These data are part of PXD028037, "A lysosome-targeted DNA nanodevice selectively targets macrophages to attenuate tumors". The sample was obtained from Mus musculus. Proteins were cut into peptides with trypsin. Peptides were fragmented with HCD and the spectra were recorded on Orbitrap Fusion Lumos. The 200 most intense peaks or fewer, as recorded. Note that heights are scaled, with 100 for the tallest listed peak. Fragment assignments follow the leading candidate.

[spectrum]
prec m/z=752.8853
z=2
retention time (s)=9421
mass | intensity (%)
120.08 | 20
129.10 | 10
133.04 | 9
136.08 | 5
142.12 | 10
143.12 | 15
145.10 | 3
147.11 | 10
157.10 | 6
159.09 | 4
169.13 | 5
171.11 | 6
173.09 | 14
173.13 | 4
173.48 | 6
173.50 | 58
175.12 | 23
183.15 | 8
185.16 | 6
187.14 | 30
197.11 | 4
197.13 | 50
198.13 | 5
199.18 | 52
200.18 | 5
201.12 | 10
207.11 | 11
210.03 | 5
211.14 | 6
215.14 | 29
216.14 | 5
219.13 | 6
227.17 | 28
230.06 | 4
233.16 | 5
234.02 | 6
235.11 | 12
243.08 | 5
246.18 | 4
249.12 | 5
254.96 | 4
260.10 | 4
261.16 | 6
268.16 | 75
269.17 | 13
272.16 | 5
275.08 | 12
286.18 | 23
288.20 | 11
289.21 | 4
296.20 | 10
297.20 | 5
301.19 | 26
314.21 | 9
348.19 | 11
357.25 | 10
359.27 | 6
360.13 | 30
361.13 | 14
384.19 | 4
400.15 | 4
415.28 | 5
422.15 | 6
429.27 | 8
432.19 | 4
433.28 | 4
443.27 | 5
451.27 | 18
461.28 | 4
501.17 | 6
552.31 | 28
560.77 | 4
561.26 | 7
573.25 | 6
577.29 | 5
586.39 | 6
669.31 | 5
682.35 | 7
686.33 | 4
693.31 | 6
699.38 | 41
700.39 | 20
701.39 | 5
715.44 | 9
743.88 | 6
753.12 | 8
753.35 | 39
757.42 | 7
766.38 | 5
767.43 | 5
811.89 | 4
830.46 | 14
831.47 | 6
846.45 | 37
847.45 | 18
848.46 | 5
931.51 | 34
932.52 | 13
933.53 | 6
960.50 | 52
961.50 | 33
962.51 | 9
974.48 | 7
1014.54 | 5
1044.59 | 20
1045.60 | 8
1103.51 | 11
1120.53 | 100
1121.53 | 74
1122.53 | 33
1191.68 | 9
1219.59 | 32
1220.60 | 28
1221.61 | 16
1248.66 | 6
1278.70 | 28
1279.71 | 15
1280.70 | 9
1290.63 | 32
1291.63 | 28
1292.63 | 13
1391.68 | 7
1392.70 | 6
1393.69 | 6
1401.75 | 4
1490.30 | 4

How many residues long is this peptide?
Residue count: 12.

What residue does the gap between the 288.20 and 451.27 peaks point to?
Gap of 163.07 observed, consistent with residue mass 163.06 for tyrosine (Y).

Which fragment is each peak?
175.12 (y1), 288.20 (y2), 451.27 (y3), 552.31 (y4), 699.38 (y5), 846.45 (y6), 960.50 (y7), 1120.53 (y8), 560.77 (y8++), 1219.59 (y9), 1290.63 (y10), 1391.68 (y11), 215.14 (b2), 286.18 (b3), 1103.51 (y8-NH3), 197.13 (b2-H2O), 268.16 (b3-H2O), 187.14 (a2), 743.88 (precursor-H2O++), 143.12 (internal-AV-CO), 145.10 (internal-TA-CO), 171.11 (internal-AV), 173.09 (internal-TA), 249.12 (internal-FT), 260.10 (internal-VC(+57.02)), 272.16 (internal-TAV), 275.08 (internal-C(+57.02)N), 432.19 (internal-TAVC(+57.02)), 120.08 (imm F), 133.04 (imm C(cam)), 136.08 (imm Y), 198.13 (b2-H2O M+1), 216.14 (b2 M+1), 269.17 (b3-H2O M+1), 289.21 (y2 M+1), 700.39 (y5 M+1), 701.39 (y5 M+2), 847.45 (y6 M+1), 848.46 (y6 M+2), 961.50 (y7 M+1), 962.51 (y7 M+2), 1121.53 (y8 M+1), 1122.53 (y8 M+2), 1220.60 (y9 M+1), 1221.61 (y9 M+2), 1291.63 (y10 M+1), 1292.63 (y10 M+2)

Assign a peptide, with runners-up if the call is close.
ITAVC(+57.02)NFFTYIR
Estimated confidence: almost certain